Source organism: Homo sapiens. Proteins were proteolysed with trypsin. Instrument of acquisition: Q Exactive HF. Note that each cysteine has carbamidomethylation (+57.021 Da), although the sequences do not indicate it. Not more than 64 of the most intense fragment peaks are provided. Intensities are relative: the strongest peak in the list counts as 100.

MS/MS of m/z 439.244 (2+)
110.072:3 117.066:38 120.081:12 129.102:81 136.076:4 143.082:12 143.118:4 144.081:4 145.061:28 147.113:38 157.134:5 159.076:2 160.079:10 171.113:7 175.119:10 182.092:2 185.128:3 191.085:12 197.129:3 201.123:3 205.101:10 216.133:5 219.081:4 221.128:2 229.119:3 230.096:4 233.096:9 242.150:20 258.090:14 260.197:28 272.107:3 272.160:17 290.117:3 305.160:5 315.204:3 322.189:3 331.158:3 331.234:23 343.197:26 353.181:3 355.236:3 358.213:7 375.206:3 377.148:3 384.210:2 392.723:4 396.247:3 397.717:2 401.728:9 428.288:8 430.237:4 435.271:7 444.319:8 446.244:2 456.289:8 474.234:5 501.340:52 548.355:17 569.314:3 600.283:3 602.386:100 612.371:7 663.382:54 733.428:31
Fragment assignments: 117.066 a2, 129.102 y1-H2O, 143.118 int. GL-CO, 145.061 b2, 147.113 y1, 157.134 int. LA-CO, 159.076 int. TG, 171.113 int. GL, 185.128 int. LA, 191.085 int. SM-CO, 205.101 int. MT-CO, 219.081 int. SM, 233.096 int. MT, 242.150 int. GLA, 258.090 b3-H2O, 260.197 y2, 272.107 int. MTG-H2O, 272.160 int. TGL, 290.117 int. MTG, 331.234 y3, 343.197 int. TGLA, 355.236 int. GLAL, 358.213 y7-H2O^2+, 377.148 b4, 401.728 y8-H2O^2+, 430.237 p-H2O^2+, 444.319 y4, 501.340 y5, 600.283 b7-H2O, 602.386 y6, 733.428 y7
Proposed sequence: GSMTGLALK - 0.99
Backbone bonds with an ion: 7 of 8
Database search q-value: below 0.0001
Neutral mass: 876.473 Da
Residues whose order the peaks leave open: G1-S2